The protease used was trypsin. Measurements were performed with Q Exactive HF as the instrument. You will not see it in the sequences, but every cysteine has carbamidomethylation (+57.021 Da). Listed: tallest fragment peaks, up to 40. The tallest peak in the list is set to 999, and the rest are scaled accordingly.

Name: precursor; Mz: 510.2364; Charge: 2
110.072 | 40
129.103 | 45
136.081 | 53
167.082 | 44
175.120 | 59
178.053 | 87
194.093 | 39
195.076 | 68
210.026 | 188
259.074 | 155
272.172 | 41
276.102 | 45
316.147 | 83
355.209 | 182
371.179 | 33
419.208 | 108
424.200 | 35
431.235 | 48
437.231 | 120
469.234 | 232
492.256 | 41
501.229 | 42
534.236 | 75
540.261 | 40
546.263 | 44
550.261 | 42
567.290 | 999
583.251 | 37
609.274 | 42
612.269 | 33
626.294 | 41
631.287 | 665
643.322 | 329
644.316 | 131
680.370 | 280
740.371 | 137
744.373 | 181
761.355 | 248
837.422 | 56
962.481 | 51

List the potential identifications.
1. QM(ox)IPDM(ox)PR, almost certain, 99%

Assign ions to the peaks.
  175.120 y1
  272.172 y2
  419.208 y3
  534.236 y4
  631.287 y5
  316.147 y5^2+
  744.373 y6
  276.102 b2
  355.209 y3-CH4SO
  567.290 y5-CH4SO
  680.370 y6-CH4SO
  259.074 b2-NH3
  371.179 b3-H2O
  583.251 b5-H2O
  501.229 prec-H2O^2+

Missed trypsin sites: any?
No site was missed.

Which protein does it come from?
SAM domain-containing protein (CHLRE_10g419950v5, A0A2K3D937), residues 444 to 451.

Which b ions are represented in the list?
b2.

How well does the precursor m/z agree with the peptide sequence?
Against the calculated m/z of 510.2361, the error is +0.6 ppm.